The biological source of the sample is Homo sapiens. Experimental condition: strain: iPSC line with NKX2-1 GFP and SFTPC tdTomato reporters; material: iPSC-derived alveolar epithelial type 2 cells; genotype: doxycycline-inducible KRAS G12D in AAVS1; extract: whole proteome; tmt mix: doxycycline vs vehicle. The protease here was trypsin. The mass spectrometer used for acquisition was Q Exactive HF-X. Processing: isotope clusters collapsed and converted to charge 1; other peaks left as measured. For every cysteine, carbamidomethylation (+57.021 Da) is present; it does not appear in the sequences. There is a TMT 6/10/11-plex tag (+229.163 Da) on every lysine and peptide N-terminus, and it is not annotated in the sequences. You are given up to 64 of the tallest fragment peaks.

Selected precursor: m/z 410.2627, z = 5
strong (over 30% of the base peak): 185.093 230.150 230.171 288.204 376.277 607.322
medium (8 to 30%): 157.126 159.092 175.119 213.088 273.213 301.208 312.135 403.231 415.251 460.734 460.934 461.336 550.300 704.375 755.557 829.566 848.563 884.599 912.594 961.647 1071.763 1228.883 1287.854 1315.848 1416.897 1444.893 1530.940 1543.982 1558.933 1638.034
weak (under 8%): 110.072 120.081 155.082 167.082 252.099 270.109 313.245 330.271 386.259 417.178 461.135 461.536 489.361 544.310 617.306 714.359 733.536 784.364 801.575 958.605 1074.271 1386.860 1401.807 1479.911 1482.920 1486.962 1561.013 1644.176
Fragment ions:
  376.277 y1
  489.361 y2
  1561.013 y8
  301.208 b1
  544.310 b3
  1315.848 b6
  1444.893 b7
  1558.933 b8
  1486.962 y7-NH3
  1543.982 y8-NH3
  273.213 a1
  1287.854 a6
  1416.897 a7
  1530.940 a8
  829.566 internal GGKK
  958.605 internal KKEN
  159.092 imm. W
  230.171 intact tag
Ranking:
1) AWGGKKENLK [very strong]
Modified residues: only the fixed ones; Elemental formula: C83[13C]16H163N19[15N]4O22; Theoretical neutral mass: 2046.2761 Da; Error: +0.5 ppm; Protein match: Fructose-bisphosphate aldolase A (ALDOA, P04075); Taxon: Homo sapiens; Neutral mass: 2046.277 Da; Order not fixed by the main ion series: G4-K6